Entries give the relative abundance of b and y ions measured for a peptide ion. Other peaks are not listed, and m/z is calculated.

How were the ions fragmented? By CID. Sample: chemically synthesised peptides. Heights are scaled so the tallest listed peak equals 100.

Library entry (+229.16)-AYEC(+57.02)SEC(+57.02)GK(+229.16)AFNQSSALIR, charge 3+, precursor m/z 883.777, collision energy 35
BEGIN PEAKS
| 288.203 | 3 | <y2>,
| 301.207 | 13 | <b1>,
| 387.727 | 2 | <y7++>,
| 401.287 | 5 | <y3>,
| 444.749 | 2 | <y8++>,
| 464.271 | 15 | <b2>,
| 472.324 | 12 | <y4>,
| 518.283 | 5 | <y9++>,
| 553.801 | 3 | <y10++>,
| 559.356 | 7 | <y5>,
| 593.313 | 28 | <b3>,
| 646.388 | 15 | <y6>,
| 732.430 | 7 | <y11++>,
| 753.344 | 17 | <b4>,
| 760.941 | 22 | <y12++>,
| 772.368 | 60 | <b9++>,
| 774.447 | 18 | <y7>,
| 807.886 | 67 | <b10++>,
| 840.376 | 45 | <b5>,
| 888.490 | 7 | <y8>,
| 905.478 | 12 | <y14++>,
| 938.442 | 23 | <b12++>,
| 948.994 | 20 | <y15++>,
| 969.419 | 27 | <b6>,
| 1002.471 | 17 | <b13++>,
| 1029.009 | 42 | <y16++>,
| 1035.558 | 25 | <y9>,
| 1045.987 | 8 | <b14++>,
| 1089.503 | 22 | <b15++>,
| 1093.530 | 27 | <y17++>,
| 1106.595 | 35 | <y10>,
| 1125.022 | 43 | <b16++>,
| 1129.449 | 10 | <b7>,
| 1175.062 | 58 | <y18++>,
| 1181.564 | 65 | <b17++>,
| 1186.471 | 7 | <b8>,
| 1238.106 | 100 | <b18++>,
| 1520.875 | 7 | <y12>
END PEAKS

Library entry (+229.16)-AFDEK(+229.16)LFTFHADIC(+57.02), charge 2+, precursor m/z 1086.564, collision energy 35
BEGIN PEAKS
| 563.303 | 10 | <b3>,
| 615.255 | 3 | <y5>,
| 655.381 | 1 | <b7++>,
| 692.345 | 1 | <b4>,
| 705.905 | 4 | <b8++>,
| 762.324 | 2 | <y6>,
| 779.440 | 11 | <b9++>,
| 805.416 | 2 | <y11++>,
| 847.969 | 27 | <b10++>,
| 862.929 | 3 | <y12++>,
| 863.372 | 4 | <y7>,
| 883.488 | 20 | <b11++>,
| 936.464 | 4 | <y13++>,
| 941.001 | 100 | <b12++>,
| 997.543 | 58 | <b13++>,
| 1010.440 | 7 | <y8>,
| 1049.603 | 6 | <b5>,
| 1123.524 | 1 | <y9>,
| 1162.687 | 5 | <b6>,
| 1309.756 | 8 | <b7>,
| 1410.803 | 4 | <b8>,
| 1557.872 | 5 | <b9>,
| 1609.825 | 5 | <y11>,
| 1724.852 | 2 | <y12>,
| 1765.968 | 1 | <b11>
END PEAKS

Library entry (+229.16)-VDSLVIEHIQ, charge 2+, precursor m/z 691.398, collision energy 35
BEGIN PEAKS
| 260.160 | 3 | <y2>,
| 397.219 | 5 | <y3>,
| 444.266 | 5 | <b2>,
| 526.262 | 3 | <y4>,
| 561.821 | 100 | <b8++>,
| 618.363 | 54 | <b9++>,
| 639.346 | 3 | <y5>,
| 644.382 | 4 | <b4>,
| 743.450 | 13 | <b5>,
| 856.534 | 13 | <b6>,
| 938.531 | 3 | <y8>,
| 985.577 | 35 | <b7>,
| 1053.557 | 1 | <y9>,
| 1122.636 | 5 | <b8>
END PEAKS

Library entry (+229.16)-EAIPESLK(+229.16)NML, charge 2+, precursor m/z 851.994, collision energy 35
BEGIN PEAKS
| 359.213 | 18 | <b1>,
| 377.185 | 3 | <y3>,
| 430.250 | 41 | <b2>,
| 543.334 | 54 | <b3>,
| 580.831 | 2 | <y8++>,
| 663.905 | 8 | <b8++>,
| 672.892 | 2 | <y10++>,
| 720.927 | 35 | <b9++>,
| 734.443 | 7 | <y4>,
| 769.429 | 6 | <b5>,
| 786.447 | 37 | <b10++>,
| 934.559 | 10 | <y6>,
| 969.545 | 3 | <b7>,
| 1063.602 | 2 | <y7>,
| 1160.655 | 100 | <y8>,
| 1273.739 | 7 | <y9>,
| 1326.803 | 2 | <b8>,
| 1344.776 | 7 | <y10>
END PEAKS

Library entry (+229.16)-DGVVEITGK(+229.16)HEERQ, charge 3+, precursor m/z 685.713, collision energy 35
BEGIN PEAKS
| 303.178 | 14 | <y2>,
| 345.197 | 28 | <b1>,
| 402.219 | 14 | <b2>,
| 432.220 | 40 | <y3>,
| 501.287 | 21 | <b3>,
| 528.293 | 4 | <y6++>,
| 556.804 | 23 | <y7++>,
| 561.263 | 11 | <y4>,
| 600.355 | 23 | <b4>,
| 607.328 | 14 | <y8++>,
| 663.870 | 75 | <y9++>,
| 679.408 | 19 | <b9++>,
| 698.322 | 11 | <y5>,
| 728.391 | 11 | <y10++>,
| 729.398 | 51 | <b5>,
| 747.938 | 33 | <b10++>,
| 777.925 | 11 | <y11++>,
| 812.459 | 100 | <b11++>,
| 827.460 | 5 | <y12++>,
| 842.482 | 12 | <b6>,
| 855.970 | 68 | <y13++>,
| 876.980 | 39 | <b12++>,
| 943.530 | 7 | <b7>,
| 955.031 | 7 | <b13++>,
| 1055.579 | 2 | <y6>,
| 1112.601 | 4 | <y7>,
| 1213.649 | 11 | <y8>
END PEAKS

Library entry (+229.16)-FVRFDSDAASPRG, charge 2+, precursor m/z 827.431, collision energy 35
BEGIN PEAKS
| 329.193 | 3 | <y3>,
| 377.239 | 3 | <b1>,
| 416.225 | 3 | <y4>,
| 476.307 | 3 | <b2>,
| 487.262 | 2 | <y5>,
| 511.731 | 1 | <y10++>,
| 548.785 | 8 | <b7++>,
| 558.299 | 100 | <y6>,
| 584.303 | 2 | <b8++>,
| 589.781 | 4 | <y11++>,
| 632.408 | 5 | <b3>,
| 639.315 | 2 | <y12++>,
| 663.338 | 4 | <b10++>,
| 673.326 | 3 | <y7>,
| 711.864 | 2 | <b11++>,
| 760.358 | 56 | <y8>,
| 779.477 | 14 | <b4>,
| 789.915 | 15 | <b12++>,
| 875.385 | 3 | <y9>,
| 894.503 | 57 | <b5>,
| 981.536 | 2 | <b6>,
| 1022.454 | 5 | <y10>,
| 1096.562 | 89 | <b7>,
| 1167.600 | 3 | <b8>,
| 1238.637 | 3 | <b9>,
| 1325.669 | 4 | <b10>
END PEAKS

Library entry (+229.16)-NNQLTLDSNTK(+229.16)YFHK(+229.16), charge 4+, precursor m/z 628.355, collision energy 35
BEGIN PEAKS
| 220.806 | 1 | <y3+++>,
| 257.171 | 11 | <y2++>,
| 330.705 | 9 | <y3++>,
| 344.213 | 7 | <b1>,
| 376.276 | 36 | <y1>,
| 394.246 | 3 | <y5+++>,
| 412.237 | 5 | <y4++>,
| 427.929 | 7 | <y6+++>,
| 458.256 | 10 | <b2>,
| 465.943 | 4 | <y7+++>,
| 494.954 | 59 | <y8+++>,
| 513.335 | 50 | <y2>,
| 533.296 | 11 | <y9+++>,
| 570.991 | 22 | <y10+++>,
| 586.315 | 52 | <b3>,
| 590.866 | 25 | <y5++>,
| 604.673 | 25 | <y11+++>,
| 641.390 | 18 | <y6++>,
| 642.368 | 7 | <y12+++>,
| 660.403 | 23 | <y3>,
| 685.054 | 4 | <y13+++>,
| 698.411 | 26 | <y7++>,
| 699.399 | 36 | <b4>,
| 712.381 | 16 | <b14+++>,
| 723.069 | 4 | <y14+++>,
| 741.927 | 41 | <y8++>,
| 799.441 | 100 | <y9++>,
| 800.446 | 47 | <b5>,
| 823.466 | 20 | <y4>,
| 844.473 | 20 | <b11++>,
| 855.983 | 71 | <y10++>,
| 906.506 | 70 | <y11++>,
| 913.530 | 9 | <b6>,
| 926.004 | 9 | <b12++>,
| 963.048 | 8 | <y12++>,
| 999.538 | 16 | <b13++>,
| 1027.078 | 2 | <y13++>,
| 1028.557 | 18 | <b7>,
| 1115.589 | 2 | <b8>,
| 1229.632 | 1 | <b9>
END PEAKS

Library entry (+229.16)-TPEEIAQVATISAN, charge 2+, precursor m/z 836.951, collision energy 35
BEGIN PEAKS
| 291.130 | 20 | <y3>,
| 505.262 | 40 | <y5>,
| 576.299 | 40 | <y6>,
| 675.367 | 20 | <y7>,
| 686.356 | 20 | <b4>,
| 799.440 | 60 | <b5>,
| 803.426 | 20 | <y8>,
| 870.477 | 20 | <b6>,
| 998.536 | 60 | <b7>,
| 1097.604 | 100 | <b8>,
| 1168.641 | 80 | <b9>,
| 1269.689 | 20 | <b10>,
| 1382.773 | 80 | <b11>
END PEAKS

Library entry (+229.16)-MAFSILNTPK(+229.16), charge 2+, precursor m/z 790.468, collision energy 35
BEGIN PEAKS
| 361.211 | 21 | <b1>,
| 376.276 | 22 | <y1>,
| 432.248 | 27 | <b2>,
| 473.328 | 100 | <y2>,
| 574.376 | 19 | <y3>,
| 579.316 | 27 | <b3>,
| 666.348 | 30 | <b4>,
| 688.419 | 35 | <y4>,
| 779.432 | 18 | <b5>,
| 801.503 | 33 | <y5>,
| 892.516 | 24 | <b6>,
| 914.587 | 10 | <y6>,
| 1001.619 | 17 | <y7>,
| 1006.559 | 17 | <b7>,
| 1107.607 | 17 | <b8>,
| 1148.688 | 9 | <y8>,
| 1204.660 | 1 | <b9>,
| 1219.725 | 8 | <y9>
END PEAKS

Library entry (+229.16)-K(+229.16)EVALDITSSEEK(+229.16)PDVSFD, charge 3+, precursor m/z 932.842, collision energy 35
BEGIN PEAKS
| 358.739 | 4 | <b2++>,
| 408.273 | 3 | <b3++>,
| 443.792 | 3 | <b4++>,
| 500.334 | 4 | <b5++>,
| 518.779 | 2 | <y7++>,
| 557.847 | 67 | <b6++>,
| 587.428 | 1 | <b1>,
| 614.389 | 12 | <b7++>,
| 664.913 | 18 | <b8++>,
| 679.293 | 24 | <y6>,
| 691.338 | 2 | <y10++>,
| 708.429 | 8 | <b9++>,
| 716.471 | 1 | <b2>,
| 734.854 | 2 | <y11++>,
| 751.945 | 4 | <b10++>,
| 815.539 | 2 | <b3>,
| 816.466 | 21 | <b11++>,
| 880.988 | 14 | <b12++>,
| 886.576 | 2 | <b4>,
| 999.660 | 2 | <b5>,
| 1036.551 | 10 | <y7>,
| 1059.617 | 100 | <b13++>,
| 1114.687 | 6 | <b6>,
| 1165.594 | 17 | <y8>,
| 1215.191 | 13 | <b16++>,
| 1227.771 | 4 | <b7>,
| 1258.707 | 6 | <b17++>,
| 1294.636 | 4 | <y9>,
| 1328.819 | 2 | <b8>,
| 1381.668 | 5 | <y10>,
| 1468.700 | 5 | <y11>,
| 1569.748 | 4 | <y12>,
| 1682.832 | 3 | <y13>,
| 1760.968 | 1 | <b12>
END PEAKS

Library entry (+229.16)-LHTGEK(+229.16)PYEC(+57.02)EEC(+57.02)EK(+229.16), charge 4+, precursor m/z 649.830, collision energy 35
BEGIN PEAKS
| 291.184 | 2 | <b3++>,
| 333.178 | 11 | <y3++>,
| 343.254 | 2 | <b1>,
| 375.566 | 8 | <b6+++>,
| 376.276 | 43 | <y1>,
| 384.216 | 5 | <b5++>,
| 397.699 | 2 | <y4++>,
| 407.917 | 2 | <b7+++>,
| 462.221 | 5 | <y5++>,
| 480.313 | 8 | <b2>,
| 505.318 | 66 | <y2>,
| 542.236 | 5 | <y6++>,
| 558.629 | 27 | <b10+++>,
| 562.845 | 100 | <b6++>,
| 581.361 | 2 | <b3>,
| 601.643 | 85 | <b11+++>,
| 610.632 | 1 | <y10+++>,
| 611.371 | 4 | <b7++>,
| 665.349 | 53 | <y3>,
| 692.903 | 14 | <b8++>,
| 698.001 | 63 | <b13+++>,
| 706.336 | 8 | <y13+++>,
| 736.815 | 20 | <y9++>,
| 741.015 | 24 | <b14+++>,
| 757.424 | 41 | <b9++>,
| 767.425 | 3 | <b5>,
| 794.392 | 19 | <y4>,
| 837.440 | 15 | <b10++>,
| 901.961 | 33 | <b11++>,
| 915.444 | 3 | <y10++>,
| 923.434 | 4 | <y5>,
| 966.482 | 33 | <b12++>,
| 1008.476 | 1 | <y12++>,
| 1046.498 | 2 | <b13++>,
| 1083.465 | 2 | <y6>
END PEAKS

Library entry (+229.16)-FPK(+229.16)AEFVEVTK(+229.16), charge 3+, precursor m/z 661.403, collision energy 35
BEGIN PEAKS
| 376.276 | 17 | <y1>,
| 377.239 | 18 | <b1>,
| 402.755 | 2 | <y5++>,
| 416.278 | 5 | <b3++>,
| 451.797 | 4 | <b4++>,
| 477.323 | 41 | <y2>,
| 516.318 | 33 | <b5++>,
| 576.392 | 34 | <y3>,
| 589.852 | 42 | <b6++>,
| 639.387 | 39 | <b7++>,
| 703.908 | 60 | <b8++>,
| 705.434 | 38 | <y4>,
| 753.442 | 31 | <b9++>,
| 754.958 | 5 | <y9++>,
| 803.484 | 100 | <y10++>,
| 804.503 | 44 | <y5>,
| 831.549 | 1 | <b3>,
| 902.586 | 2 | <b4>,
| 951.571 | 15 | <y6>,
| 1031.629 | 2 | <b5>,
| 1080.614 | 2 | <y7>,
| 1151.651 | 3 | <y8>,
| 1178.697 | 1 | <b6>,
| 1406.808 | 1 | <b8>,
| 1505.877 | 2 | <b9>
END PEAKS